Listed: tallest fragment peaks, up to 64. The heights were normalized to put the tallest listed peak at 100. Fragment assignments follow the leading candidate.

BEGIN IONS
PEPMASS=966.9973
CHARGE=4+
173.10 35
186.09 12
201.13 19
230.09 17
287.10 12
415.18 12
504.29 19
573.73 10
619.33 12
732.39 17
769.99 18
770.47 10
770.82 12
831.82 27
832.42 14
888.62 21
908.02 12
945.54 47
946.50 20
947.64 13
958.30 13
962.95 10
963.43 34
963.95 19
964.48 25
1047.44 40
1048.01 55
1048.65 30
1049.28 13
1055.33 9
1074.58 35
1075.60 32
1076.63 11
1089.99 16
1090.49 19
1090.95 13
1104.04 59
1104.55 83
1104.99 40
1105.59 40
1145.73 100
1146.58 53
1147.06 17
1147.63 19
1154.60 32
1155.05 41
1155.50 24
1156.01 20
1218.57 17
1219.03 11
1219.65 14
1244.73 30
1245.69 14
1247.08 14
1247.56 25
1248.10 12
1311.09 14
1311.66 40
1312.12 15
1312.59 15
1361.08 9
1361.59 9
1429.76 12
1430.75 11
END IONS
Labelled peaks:
y12 1145.73
b23 2+ 1104.55
b22 2+ 1048.01
y12 isotope 1146.58
y10 945.54
b24 2+ 1155.05
a2 173.10
y11 1074.58
b20 2+ 963.43
y13 1244.73
b26 2+ 1247.56
y9 888.62
y10 isotope 946.50
y5 504.29
b2 201.13
y7 732.39
y13 isotope 1245.69
b27 2+ 1311.09
y15 1429.76
y6 619.33
b25 2+ 1219.03
y15 isotope 1430.75
b28 2+ 1361.08
Likeliest peptide: SLDGAAAVDSADRSPRPTSAPAITQGQVAEGGVLDASAKK - high
Share of listed intensity explained: 47% | Cleavages seen: 15 of 39 | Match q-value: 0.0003 | Source protein: Protein 4.1 (EPB41, P11171) | Protein positions: 542-581 | Species: Homo sapiens | Measured neutral mass: 3863.960 Da | Residues the ladder does not order: S1-L2, D3-A20, P21-A22, G32-V33, A36-K40

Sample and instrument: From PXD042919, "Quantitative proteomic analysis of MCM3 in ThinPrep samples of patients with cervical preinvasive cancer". The sample comes from Homo sapiens. Pilot clinical proteomics study testing whether proteins measured in residual ThinPrep cervical cytology samples (notably MCM3 and EVPL) can discriminate women with no lesion (NILM), ASC-US and low-grade lesion or worse (≥LSIL). These runs are the label-free DDA shotgun analyses of individual patient ThinPrep samples, measured in monthly batches on two Orbitrap instruments; targeted PRM was used for quantification. Sample conditions: material: cervical cytology cells (ThinPrep liquid-based sample); method: Orbitrap Fusion Lumos, DDA. Digest: trypsin. MS2 resolution: low (0.5 m/z tolerance).